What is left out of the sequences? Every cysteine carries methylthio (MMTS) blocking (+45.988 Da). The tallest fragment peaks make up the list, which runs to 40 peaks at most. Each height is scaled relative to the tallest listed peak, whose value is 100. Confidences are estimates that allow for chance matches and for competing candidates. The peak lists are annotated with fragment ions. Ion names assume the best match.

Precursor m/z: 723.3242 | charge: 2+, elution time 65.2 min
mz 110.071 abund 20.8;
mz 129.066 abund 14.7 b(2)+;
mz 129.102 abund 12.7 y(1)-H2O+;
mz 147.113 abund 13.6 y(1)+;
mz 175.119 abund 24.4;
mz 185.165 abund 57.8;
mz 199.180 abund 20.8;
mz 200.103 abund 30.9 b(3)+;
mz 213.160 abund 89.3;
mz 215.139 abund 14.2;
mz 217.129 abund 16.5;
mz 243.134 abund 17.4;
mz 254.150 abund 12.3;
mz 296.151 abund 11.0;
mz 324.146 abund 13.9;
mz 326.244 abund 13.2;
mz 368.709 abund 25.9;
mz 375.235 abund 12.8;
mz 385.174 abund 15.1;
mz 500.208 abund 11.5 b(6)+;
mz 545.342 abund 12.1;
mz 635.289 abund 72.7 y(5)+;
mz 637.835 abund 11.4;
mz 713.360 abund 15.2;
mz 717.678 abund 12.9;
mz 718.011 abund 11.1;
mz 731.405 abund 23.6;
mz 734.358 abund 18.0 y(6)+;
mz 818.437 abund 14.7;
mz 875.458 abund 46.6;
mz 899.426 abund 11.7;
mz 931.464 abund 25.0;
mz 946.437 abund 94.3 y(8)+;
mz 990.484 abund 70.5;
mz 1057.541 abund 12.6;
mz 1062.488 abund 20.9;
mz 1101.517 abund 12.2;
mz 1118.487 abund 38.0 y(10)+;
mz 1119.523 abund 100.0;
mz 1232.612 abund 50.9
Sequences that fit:
1. AGAQGDPDVPECLK, probability 99%
Modifications: only the fixed ones
Calculated monoisotopic mass: 1444.6327 Da
Precursor error: +0.8 ppm
Bond coverage: 7 of 13
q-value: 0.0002
Measured neutral mass: 1444.634 Da
Residues the ladder does not order: A1-G2, G5-D6, P7-D8, P10-L13
Looks chimeric with: VLIEDGSGEAVLSR (2+), giving y(1)+ 175.119, b(2)+ 213.160, b(3)+ 326.244, y(3)+ 375.235, y(5)+ 545.342, y(7)+ 731.405, y(8)+ 818.437, y(9)+ 875.458, y(10)+ 990.484, y(11)+ 1119.523, y(12)+ 1232.612

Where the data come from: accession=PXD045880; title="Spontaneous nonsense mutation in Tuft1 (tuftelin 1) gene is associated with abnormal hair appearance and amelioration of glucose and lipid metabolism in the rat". Material from Rattus norvegicus was analysed. Conditions of this sample: strain: BXH6 recombinant inbred; material: liver; genotype: Tuft1 nonsense mutant. The peptides come from proteins digested with trypsin. Instrument used: Orbitrap Exploris 480. Fragmentation used: HCD.